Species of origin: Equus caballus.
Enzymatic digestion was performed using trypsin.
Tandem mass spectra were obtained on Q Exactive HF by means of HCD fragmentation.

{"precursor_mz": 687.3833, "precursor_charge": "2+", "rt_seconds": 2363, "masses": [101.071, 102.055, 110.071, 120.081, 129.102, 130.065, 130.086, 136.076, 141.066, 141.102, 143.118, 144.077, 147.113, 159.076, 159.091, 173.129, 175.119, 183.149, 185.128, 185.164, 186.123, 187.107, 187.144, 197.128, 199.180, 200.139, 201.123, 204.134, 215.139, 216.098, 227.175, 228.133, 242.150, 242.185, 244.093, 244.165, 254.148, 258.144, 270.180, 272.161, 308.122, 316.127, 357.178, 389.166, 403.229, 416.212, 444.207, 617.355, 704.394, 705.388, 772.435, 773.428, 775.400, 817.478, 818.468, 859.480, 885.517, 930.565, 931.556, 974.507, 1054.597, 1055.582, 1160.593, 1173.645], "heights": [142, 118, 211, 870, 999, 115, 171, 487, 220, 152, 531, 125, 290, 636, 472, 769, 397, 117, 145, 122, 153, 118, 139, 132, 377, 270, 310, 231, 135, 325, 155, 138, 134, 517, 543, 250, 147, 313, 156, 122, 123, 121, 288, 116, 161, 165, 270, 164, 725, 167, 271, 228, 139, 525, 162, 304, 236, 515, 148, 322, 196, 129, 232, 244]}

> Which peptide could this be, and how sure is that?
SLGE[Carbamidomethyl]LISTLNAAK
ID confidence: 0.90

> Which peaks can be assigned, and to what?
{"147.113": "y(1)", "403.229": "y(4)", "617.355": "y(6)", "704.394": "y(7)", "817.478": "y(8)", "930.565": "y(9)", "1173.645": "y(11)", "201.123": "b(2)", "258.144": "b(3)", "444.207": "b(4)", "129.102": "y(1)-H2O", "130.086": "y(1)-NH3", "200.139": "y(2)-H2O", "272.161": "y(3)-NH3", "173.129": "a(2)", "416.212": "a(4)", "357.178": "int. LGE[Carbamidomethyl]"}

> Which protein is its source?
Triosephosphate isomerase (TPI1, F6TZS9), residues 58 to 70.

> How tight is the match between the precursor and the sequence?
The m/z should be 687.3854 in theory, so the error is -3.0 ppm.